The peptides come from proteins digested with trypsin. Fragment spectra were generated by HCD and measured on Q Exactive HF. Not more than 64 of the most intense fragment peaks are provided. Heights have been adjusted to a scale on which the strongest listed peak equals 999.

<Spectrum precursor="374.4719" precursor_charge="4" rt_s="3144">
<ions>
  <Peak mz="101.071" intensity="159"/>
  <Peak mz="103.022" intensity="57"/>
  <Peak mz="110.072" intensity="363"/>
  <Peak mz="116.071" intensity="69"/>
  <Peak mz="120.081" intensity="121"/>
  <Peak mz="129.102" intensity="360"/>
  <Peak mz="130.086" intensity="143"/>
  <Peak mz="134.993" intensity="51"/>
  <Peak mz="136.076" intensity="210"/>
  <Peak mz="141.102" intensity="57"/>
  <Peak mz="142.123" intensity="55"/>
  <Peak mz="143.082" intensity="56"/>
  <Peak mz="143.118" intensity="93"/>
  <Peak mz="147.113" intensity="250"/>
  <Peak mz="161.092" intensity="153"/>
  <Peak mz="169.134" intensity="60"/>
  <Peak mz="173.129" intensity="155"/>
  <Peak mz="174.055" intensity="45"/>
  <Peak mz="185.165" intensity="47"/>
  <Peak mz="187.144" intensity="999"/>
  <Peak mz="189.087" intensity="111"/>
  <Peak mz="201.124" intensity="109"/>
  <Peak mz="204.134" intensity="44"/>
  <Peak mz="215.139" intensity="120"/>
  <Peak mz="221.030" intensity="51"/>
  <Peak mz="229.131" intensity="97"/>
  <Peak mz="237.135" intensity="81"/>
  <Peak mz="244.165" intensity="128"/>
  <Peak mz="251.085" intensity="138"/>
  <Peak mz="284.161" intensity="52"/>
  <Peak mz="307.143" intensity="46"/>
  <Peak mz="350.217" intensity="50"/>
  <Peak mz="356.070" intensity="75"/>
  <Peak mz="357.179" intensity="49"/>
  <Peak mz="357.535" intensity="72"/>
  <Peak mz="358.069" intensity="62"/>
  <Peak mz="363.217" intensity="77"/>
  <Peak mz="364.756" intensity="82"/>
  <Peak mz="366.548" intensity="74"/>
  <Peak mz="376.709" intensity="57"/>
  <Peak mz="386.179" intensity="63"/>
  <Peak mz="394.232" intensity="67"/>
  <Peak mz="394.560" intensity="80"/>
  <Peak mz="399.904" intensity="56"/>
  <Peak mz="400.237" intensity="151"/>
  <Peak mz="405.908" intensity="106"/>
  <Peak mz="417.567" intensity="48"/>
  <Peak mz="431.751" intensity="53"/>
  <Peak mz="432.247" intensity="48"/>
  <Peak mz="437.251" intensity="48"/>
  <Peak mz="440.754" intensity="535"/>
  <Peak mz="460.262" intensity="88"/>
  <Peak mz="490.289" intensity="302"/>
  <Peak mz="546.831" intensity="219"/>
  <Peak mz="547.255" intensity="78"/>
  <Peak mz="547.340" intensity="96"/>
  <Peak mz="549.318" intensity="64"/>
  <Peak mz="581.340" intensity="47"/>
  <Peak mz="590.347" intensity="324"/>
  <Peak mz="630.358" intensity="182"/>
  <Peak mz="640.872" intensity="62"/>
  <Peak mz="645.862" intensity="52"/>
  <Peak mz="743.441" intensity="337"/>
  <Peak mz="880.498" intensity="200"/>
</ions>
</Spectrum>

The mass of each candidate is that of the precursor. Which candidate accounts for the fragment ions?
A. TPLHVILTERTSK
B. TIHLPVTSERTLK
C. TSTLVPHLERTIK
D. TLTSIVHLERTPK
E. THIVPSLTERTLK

D

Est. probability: 0.99
Labelled peaks:
ion	m/z
y1	147.11
y2	244.17
y5	630.36
y6	743.44
y7	880.50
y7²⁺	440.75
y8²⁺	490.29
y9²⁺	546.83
y10²⁺	590.35
y11²⁺	640.87
b2	215.14
y1-H2O	129.10
y1-NH3	130.09
y6-H2O²⁺	363.22
y7-H2O²⁺	431.75
y10-H2O²⁺	581.34
a2	187.14
internal TS-CO	161.09
internal SI-CO	173.13
internal TS	189.09
internal SI	201.12
internal VH	237.14
internal IVH	350.22
internal SIVH	437.25
imm(H)	110.07